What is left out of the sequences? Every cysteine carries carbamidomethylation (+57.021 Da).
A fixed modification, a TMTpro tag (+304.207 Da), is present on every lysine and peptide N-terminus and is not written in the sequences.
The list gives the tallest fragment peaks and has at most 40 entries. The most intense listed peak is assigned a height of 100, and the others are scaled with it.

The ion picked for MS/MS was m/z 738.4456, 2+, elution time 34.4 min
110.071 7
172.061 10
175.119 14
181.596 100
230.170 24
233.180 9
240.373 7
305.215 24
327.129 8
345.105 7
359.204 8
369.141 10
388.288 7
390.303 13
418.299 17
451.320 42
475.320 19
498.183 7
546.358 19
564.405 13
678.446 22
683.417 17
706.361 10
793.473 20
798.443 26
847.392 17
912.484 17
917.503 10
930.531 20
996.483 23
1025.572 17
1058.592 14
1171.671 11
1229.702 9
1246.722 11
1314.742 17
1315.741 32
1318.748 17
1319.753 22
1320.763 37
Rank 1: LGAHDNLK
P(correct): 99%
Formula: C53[13C]14H112N14[15N]4O18
Precursor error: +0.9 ppm
Intensity explained: 42%
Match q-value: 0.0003
Protein match: Fatty acid-binding protein, intestinal (Fabp2, P55050)
Protein positions: 31-38
Species: Mus musculus
Measured neutral mass: 1474.877 Da
Order not shown by the fragments: none
Fragment ions: 110.071 is immonium H, 305.215 is cleaved tag, 390.303 is a1, 418.299 is b1, 451.320 is y1, 475.320 is b2, 546.358 is b3, 564.405 is y2, 678.446 is y3, 683.417 is b4, 793.473 is y4, 798.443 is b5, 912.484 is b6, 930.531 is y5, 1025.572 is b7, 1058.592 is y7

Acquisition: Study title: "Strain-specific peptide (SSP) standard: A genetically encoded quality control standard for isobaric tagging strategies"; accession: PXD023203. Source species: Mus musculus. Recorded for this sample: material: liver; mixed channels: liver from 8 mouse strains (129S1/SvImJ, A/J, C57BL/6J, CAST/EiJ, NOD/ShiLtJ, NZO/HlLtJ, PWK/PhJ, WSB/EiJ). Proteins were digested with trypsin. Acquisition: HCD on Orbitrap Eclipse.